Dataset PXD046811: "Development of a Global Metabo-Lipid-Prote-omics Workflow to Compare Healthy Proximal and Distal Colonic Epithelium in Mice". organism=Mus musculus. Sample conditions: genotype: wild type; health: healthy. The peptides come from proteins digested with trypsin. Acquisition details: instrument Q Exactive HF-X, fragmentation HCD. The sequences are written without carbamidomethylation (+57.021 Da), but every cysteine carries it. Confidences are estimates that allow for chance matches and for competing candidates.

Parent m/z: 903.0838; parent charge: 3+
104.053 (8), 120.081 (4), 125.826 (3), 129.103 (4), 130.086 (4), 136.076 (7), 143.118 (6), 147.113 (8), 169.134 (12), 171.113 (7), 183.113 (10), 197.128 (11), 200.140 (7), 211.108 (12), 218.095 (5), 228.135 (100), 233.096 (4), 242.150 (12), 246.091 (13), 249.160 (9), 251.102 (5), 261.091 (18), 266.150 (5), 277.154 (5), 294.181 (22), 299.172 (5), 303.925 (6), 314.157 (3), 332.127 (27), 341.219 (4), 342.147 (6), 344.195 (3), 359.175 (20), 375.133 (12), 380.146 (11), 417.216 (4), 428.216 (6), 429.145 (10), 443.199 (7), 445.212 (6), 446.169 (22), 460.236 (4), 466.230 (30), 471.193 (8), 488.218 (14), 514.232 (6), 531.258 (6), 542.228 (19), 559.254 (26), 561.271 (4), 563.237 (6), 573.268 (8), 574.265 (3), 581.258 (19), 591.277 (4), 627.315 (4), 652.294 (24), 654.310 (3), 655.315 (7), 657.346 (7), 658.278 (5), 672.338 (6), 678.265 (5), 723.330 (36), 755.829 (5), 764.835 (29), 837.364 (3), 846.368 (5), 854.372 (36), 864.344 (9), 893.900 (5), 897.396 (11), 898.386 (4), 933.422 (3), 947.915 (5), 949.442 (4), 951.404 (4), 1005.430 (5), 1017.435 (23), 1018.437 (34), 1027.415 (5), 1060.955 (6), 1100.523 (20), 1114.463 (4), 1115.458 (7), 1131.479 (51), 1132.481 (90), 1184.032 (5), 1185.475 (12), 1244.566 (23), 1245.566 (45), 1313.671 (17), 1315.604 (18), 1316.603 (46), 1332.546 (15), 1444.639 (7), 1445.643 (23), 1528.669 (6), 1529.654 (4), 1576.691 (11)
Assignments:
120.081 Imm-F
143.118 a2
171.113 b2
242.150 b3
341.219 b4
581.258 y9-H2O 2+
658.278 y5
897.396 y15 2+
947.915 y16 2+
1005.430 y17 2+
1060.955 y18-NH3 2+
1316.603 y23-NH3 2+
Best hit: GIAVEVQDTPNACATFNFLCHEGR picked at isotope +1
Match probability: 35%
Runners-up: other, 65%